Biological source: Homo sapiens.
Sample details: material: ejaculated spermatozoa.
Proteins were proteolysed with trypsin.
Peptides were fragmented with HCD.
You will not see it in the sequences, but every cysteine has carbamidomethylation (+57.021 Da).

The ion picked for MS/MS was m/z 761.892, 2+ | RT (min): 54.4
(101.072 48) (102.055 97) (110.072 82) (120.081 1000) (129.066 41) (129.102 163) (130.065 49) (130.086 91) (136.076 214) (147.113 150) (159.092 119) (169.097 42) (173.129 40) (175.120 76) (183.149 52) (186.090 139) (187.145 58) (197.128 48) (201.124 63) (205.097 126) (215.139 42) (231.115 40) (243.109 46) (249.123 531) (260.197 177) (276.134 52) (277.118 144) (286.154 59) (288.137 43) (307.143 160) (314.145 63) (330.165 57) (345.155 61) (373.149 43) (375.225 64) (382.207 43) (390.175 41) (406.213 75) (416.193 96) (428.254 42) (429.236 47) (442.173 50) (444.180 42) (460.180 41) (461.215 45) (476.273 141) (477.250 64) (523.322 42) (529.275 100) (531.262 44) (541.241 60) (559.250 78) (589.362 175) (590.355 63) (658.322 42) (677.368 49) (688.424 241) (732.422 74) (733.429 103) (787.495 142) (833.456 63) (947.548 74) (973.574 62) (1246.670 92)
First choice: FEN(deam)GTWVVLTDLK (very strong)
PTMs: deamidation on N3
Molecular formula: C71H107N15O22
Monoisotopic mass: 1521.7715 Da
Intensity explained: 59%
Organism: Homo sapiens
Observed mass: 1521.769 Da
Ion assignments: 102.055 is imm E, 120.081 is imm F, 129.102 is y1-H2O, 130.086 is y1-NH3, 147.113 is y1, 159.092 is imm W, 187.145 is internal LT-CO, 197.128 is internal LT-H2O, 215.139 is internal LT, 249.123 is a2, 260.197 is y2, 277.118 is b2, 286.154 is internal WV, 288.137 is internal TW, 330.165 is internal LTD, 345.155 is internal GTW, 375.225 is y3, 429.236 is internal VLTD, 460.180 is internal N(deam)GTW, 476.273 is y4, 589.362 is y5, 688.424 is y6, 787.495 is y7, 973.574 is y8, 1246.670 is y11